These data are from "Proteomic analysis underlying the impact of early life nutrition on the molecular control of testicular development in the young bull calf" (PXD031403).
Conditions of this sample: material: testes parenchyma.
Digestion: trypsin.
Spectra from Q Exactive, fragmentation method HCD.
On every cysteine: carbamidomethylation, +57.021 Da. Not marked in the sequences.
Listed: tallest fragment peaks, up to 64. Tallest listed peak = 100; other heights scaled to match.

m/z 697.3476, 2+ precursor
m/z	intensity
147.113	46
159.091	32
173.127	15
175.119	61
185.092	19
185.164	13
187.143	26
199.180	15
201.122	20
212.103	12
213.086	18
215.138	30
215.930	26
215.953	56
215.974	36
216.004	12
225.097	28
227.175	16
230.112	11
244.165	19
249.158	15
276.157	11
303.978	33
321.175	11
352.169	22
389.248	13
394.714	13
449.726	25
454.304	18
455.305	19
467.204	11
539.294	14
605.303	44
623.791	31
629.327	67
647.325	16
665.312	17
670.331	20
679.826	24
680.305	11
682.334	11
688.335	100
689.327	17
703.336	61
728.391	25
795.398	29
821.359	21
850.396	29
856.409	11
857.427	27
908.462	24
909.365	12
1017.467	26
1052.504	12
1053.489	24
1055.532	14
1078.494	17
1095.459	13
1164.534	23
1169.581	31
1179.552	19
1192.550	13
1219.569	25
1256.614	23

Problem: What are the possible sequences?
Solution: HSNFLGAYDTIR
Confidence in the match: 99%

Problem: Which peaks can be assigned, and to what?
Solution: 688.335 is prec-H2O^2+, 175.119 is y1, 1169.581 is y10, 795.398 is y7, 225.097 is b2, 1219.569 is b11, 908.462 is y8, 1256.614 is y11, 1055.532 is y9, 389.248 is y3